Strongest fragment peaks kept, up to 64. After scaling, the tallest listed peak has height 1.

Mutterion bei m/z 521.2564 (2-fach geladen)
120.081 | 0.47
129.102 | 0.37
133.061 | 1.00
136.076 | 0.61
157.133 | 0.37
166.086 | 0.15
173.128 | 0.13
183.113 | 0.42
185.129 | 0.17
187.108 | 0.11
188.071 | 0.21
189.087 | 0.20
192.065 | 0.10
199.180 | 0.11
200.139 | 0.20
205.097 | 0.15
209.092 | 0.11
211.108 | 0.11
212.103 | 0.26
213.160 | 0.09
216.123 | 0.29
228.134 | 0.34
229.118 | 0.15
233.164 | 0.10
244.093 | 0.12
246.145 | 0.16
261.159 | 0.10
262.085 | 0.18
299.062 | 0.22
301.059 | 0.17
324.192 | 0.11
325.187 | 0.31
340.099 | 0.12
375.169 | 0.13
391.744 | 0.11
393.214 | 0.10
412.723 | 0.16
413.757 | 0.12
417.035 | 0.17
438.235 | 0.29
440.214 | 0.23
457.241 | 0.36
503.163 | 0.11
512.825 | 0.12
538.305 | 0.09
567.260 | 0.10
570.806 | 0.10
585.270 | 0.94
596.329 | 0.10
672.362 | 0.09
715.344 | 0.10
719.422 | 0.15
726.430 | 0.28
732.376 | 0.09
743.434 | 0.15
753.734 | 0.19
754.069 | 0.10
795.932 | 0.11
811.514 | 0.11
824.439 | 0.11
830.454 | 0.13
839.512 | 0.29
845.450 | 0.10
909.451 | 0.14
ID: [Gln->pyro-Glu]-QVLNM[Oxidation]PNLN (99%)
Mods: cyclisation to pyroglutamate on the N-terminus and oxidation on M5 | Calculated monoisotopic mass: 1040.4961 Da | Precursor error: +2.1 ppm | Bond coverage: 6 of 8 | From protein: Immunoglobulin G-binding protein A (spa, P38507) | Residues: 49-57 | Measured neutral mass: 1040.498 Da
Peak assignments: y1 133.061 | a2 183.113 | b2 211.108 | y2-H2O 228.134 | y2-NH3 229.118 | y2 246.145 | b3 324.192 | int(PNL) 325.187 | int(LNM[Oxidation]) 375.169 | b4 438.235 | y4-NH3 440.214 | y4 457.241 | b5-H2O 567.260 | b5 585.270 | b8-CH4SO 845.450 | b8 909.451

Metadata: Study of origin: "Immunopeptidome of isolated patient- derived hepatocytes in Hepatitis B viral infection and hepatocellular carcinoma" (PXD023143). Derived from Homo sapiens. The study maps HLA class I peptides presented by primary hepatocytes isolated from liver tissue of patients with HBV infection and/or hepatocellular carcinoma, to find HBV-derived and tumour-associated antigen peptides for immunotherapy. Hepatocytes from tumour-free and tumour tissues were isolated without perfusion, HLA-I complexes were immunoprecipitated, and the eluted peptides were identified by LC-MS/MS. Conditions of this sample: extract: HLA-I bound peptides (immunoprecipitation). Prep note: protease digestion skipped. The measurements used Orbitrap Fusion Lumos as the mass spectrometer and HCD for fragmentation.